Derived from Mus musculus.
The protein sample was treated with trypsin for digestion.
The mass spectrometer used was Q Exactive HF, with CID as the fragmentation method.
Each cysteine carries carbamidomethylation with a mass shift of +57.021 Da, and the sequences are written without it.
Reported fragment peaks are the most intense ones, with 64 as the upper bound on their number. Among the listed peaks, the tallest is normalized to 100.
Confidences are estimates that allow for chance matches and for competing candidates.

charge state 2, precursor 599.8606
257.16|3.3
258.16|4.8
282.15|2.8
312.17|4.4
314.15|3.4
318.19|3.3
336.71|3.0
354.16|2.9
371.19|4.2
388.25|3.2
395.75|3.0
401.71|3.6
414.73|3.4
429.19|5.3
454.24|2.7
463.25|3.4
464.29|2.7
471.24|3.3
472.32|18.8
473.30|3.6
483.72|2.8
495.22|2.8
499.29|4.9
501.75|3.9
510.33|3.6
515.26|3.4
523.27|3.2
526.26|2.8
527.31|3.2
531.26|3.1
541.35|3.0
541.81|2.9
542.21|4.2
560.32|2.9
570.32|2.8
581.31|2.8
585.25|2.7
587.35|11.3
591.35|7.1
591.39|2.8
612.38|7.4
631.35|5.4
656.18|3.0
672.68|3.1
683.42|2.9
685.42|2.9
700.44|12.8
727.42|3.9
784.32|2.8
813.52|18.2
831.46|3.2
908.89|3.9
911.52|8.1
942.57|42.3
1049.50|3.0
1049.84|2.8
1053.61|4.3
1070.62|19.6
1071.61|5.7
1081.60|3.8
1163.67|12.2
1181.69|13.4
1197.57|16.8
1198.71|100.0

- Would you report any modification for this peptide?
  No, none to report.

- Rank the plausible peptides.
  KQELLDALIR (99%)

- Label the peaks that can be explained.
  - 1198.71: precursor
- 942.57: y8
- 1070.62: y9
- 472.32: y4
- 813.52: y7
- 700.44: y6
- 587.35: y5
- 911.52: b8
- 612.38: b5
- 591.35: precursor-NH3^2
- 499.29: b4
- 1053.61: y9-NH3
- 371.19: int(QEL)
- 257.16: b2
- 527.31: y9-NH3^2
- 683.42: y6-NH3
- 570.32: y5-NH3

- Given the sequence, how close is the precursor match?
  Theoretical m/z = 599.8613, thus error = -1.2 ppm.

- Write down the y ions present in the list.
  y4, y5, y6, y7, y8 and y9.